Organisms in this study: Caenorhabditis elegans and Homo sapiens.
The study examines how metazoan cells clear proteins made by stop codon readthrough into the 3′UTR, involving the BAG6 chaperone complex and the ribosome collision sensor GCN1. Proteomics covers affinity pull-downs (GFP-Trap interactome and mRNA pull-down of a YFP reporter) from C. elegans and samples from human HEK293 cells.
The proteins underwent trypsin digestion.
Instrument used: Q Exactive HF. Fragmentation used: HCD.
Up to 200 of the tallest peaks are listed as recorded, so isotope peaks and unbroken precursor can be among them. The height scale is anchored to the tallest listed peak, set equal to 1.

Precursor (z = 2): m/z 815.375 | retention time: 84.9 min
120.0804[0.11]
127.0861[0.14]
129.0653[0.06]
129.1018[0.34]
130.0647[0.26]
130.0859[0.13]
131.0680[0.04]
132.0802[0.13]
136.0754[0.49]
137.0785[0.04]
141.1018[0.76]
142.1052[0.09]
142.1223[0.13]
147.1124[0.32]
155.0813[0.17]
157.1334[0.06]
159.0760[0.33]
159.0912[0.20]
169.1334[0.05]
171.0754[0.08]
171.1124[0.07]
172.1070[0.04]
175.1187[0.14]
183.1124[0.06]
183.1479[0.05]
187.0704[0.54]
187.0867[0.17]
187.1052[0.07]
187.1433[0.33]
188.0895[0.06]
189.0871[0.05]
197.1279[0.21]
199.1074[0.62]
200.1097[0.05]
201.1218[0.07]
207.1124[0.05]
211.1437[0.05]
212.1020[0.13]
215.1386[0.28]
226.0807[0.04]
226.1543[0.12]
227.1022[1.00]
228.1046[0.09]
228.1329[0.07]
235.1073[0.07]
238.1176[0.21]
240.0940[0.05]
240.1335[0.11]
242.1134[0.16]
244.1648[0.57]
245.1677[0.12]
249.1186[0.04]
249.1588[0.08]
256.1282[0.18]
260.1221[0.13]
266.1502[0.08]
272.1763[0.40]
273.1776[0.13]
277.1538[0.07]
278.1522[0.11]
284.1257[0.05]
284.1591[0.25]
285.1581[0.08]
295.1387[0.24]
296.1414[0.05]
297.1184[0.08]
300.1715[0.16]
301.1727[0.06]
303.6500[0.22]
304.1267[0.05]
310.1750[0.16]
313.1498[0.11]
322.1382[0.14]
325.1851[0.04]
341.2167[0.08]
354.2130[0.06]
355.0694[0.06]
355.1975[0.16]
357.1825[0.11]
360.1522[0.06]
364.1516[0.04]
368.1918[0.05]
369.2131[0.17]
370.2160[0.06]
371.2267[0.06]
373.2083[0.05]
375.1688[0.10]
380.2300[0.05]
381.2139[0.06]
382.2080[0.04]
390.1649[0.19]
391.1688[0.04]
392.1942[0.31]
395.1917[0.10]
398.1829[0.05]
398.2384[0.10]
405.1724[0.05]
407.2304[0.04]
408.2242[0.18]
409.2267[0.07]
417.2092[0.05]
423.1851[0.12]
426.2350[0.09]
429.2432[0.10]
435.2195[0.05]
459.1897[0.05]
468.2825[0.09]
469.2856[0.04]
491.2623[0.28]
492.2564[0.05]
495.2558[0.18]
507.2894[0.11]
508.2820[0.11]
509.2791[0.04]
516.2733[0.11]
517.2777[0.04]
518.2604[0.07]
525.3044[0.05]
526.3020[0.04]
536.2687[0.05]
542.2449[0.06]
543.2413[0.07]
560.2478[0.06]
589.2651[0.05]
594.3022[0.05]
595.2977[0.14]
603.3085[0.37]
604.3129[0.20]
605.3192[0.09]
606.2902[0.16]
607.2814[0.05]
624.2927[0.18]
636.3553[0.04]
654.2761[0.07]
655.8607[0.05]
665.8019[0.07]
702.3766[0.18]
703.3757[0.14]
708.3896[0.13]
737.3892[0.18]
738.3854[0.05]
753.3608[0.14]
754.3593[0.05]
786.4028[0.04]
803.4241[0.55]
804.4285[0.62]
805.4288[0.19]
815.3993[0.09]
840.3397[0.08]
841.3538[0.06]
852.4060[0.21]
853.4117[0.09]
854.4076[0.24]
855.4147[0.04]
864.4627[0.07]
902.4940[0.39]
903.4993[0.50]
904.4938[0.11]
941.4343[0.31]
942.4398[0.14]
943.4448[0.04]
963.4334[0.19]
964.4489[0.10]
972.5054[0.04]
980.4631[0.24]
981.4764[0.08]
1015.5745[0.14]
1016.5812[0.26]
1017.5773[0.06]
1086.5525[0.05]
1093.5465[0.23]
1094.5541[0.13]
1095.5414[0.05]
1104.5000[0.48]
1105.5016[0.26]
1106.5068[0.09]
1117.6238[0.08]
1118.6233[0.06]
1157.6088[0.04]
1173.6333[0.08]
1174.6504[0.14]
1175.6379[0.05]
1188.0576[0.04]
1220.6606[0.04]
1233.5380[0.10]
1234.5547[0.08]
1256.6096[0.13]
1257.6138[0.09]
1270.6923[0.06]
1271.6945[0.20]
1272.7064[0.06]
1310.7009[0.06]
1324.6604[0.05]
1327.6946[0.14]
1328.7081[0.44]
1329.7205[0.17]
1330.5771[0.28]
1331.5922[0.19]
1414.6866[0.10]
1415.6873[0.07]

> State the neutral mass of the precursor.
Computed: 1628.735 Da. Method: (m/z − 1.00728) × 2.

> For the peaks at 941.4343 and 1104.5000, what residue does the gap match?
Delta = 163.0657; match: tyrosine (Y) (residue mass 163.0633).

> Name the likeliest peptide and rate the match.
DALPEYSTFDVNMK (99%)

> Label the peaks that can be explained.
120.0804,immonium F
129.1018,y1-H2O
130.0859,y1-NH3
136.0754,immonium Y
137.0785,immonium Y isotope
147.1124,y1
159.0760,a2
187.0704,b2
278.1522,y2
364.1516,TFD internal
375.1688,y3-NH3
390.1649,PEY internal
391.1688,PEY internal isotope
392.1942,y3
491.2623,y4
589.2651,y5-NH3
606.2902,y5
665.8019,y11++
753.3608,y6
754.3593,y6 isotope
854.4076,y7
855.4147,y7 isotope
941.4343,y8
942.4398,y8 isotope
943.4448,y8 2nd isotope
1104.5000,y9
1105.5016,y9 isotope
1106.5068,y9 2nd isotope
1233.5380,y10

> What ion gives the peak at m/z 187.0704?
The identity of the m/z 187.0704 peak is b2: the first 2 residues (DA), charge 1+.

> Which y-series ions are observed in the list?
y1, y2, y3, y4, y5, y6, y7, y8, y9, y10 and y11.

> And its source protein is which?
Large ribosomal subunit protein bL19m (MRPL19, P49406, Homo sapiens), residues 192 to 205.